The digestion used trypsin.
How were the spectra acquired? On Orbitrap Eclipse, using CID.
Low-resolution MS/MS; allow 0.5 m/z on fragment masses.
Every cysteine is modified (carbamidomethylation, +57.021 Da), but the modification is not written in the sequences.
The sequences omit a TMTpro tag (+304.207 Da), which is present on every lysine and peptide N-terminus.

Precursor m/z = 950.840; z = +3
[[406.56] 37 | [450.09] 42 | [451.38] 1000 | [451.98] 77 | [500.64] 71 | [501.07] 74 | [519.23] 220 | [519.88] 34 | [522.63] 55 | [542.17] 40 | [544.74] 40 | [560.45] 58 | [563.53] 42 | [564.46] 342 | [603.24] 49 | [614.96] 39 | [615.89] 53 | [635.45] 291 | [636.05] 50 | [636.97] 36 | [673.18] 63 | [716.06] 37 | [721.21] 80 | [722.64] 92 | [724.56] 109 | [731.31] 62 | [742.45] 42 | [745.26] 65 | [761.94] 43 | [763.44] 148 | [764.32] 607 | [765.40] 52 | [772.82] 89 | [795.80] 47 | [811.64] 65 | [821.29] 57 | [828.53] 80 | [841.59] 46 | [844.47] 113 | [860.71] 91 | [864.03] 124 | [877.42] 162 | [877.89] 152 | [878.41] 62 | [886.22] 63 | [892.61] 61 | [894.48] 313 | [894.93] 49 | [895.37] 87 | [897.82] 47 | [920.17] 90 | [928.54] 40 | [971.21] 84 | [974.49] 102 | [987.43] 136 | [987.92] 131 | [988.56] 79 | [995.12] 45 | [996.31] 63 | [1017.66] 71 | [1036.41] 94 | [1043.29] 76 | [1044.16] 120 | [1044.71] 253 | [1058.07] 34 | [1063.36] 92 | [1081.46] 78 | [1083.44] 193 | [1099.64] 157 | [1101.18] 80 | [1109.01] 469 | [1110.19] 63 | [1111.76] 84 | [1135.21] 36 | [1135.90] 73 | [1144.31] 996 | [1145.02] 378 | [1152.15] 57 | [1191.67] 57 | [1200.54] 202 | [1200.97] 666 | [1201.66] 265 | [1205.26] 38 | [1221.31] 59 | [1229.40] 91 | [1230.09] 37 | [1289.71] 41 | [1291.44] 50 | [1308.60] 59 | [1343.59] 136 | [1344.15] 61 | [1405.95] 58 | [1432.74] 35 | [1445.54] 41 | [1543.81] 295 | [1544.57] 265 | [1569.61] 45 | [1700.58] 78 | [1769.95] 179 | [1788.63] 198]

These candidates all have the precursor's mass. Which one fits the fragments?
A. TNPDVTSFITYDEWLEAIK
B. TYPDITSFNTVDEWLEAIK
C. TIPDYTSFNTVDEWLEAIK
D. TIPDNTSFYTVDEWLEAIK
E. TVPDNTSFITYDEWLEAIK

Best fit: C

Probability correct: 99%
Peak assignments:
451.38  y1
1144.31  b17^2
1200.97  b18^2
764.32  y4
1109.01  b16^2
564.46  y2
894.48  b5 or b13^2
1543.81  b11
635.45  y3
1201.66  a8
519.23  b2
1769.95  b13-H2O
877.42  y5
1099.64  b16-H2O^2
763.44  b11-H2O^2
1343.59  b9
987.43  b14^2
1044.16  b15^2
1229.40  b8
772.82  b11^2
811.64  y11^2
731.31  b4
765.40  y4 M+1
1289.71  y8-H2O
928.54  y13^2